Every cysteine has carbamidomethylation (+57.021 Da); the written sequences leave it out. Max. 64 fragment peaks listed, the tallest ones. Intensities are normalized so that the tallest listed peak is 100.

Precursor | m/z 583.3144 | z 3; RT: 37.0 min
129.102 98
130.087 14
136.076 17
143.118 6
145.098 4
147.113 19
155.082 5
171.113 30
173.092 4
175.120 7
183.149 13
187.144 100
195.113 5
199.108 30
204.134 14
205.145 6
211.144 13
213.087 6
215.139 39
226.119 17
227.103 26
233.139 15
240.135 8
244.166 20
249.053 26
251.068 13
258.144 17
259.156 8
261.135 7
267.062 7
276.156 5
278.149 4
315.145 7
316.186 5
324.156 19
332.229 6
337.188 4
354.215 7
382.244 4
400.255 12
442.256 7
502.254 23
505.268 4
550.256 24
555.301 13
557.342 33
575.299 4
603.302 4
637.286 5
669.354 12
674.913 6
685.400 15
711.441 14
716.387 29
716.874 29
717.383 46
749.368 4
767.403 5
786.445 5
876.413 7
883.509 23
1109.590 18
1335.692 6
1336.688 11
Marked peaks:
| m/z | ion |
|---|---|
| 187.144 | a2 |
| 129.102 | y1-18 |
| 717.383 | y14^2+ 13C |
| 215.139 | b2 |
| 557.342 | y5 |
| 716.874 | y14^2+ |
| 883.509 | y9 |
| 147.113 | y1 |
| 324.156 | internal PPE |
| 1109.590 | y11 |
| 226.119 | internal GAP |
| 685.400 | y7 |
| 130.087 | y1-17 |
| 204.134 | y2 |
| 555.301 | y11^2+ |
| 354.215 | internal PQK |
| 442.256 | y9^2+ |
| 1335.692 | y13 |
| 332.229 | y3 |
| 316.186 | b3 |
| 786.445 | y8 |
| 767.403 | y15^2+ |
Interpretation: TITPPEPEPTGAPQKGK
Assignment confidence: 0.99
Chemical formula: C77H126N20O26
Theoretical neutral mass: 1746.9152 Da
Error: +3.5 ppm
Source protein: Breast carcinoma-amplified sequence 1 (BCAS1, O75363)
Residues: 480-496
Organism: Homo sapiens
Measured neutral mass: 1746.921 Da

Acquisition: The specimen is from Homo sapiens. The sample: material: colon mucosa biopsy; clinical group: rheumatoid arthritis, gastrointestinal healthy; method: label-free LC-MS/MS, Q Exactive Plus, positive DDA. enzyme=trypsin. Fragmentation technique: HCD.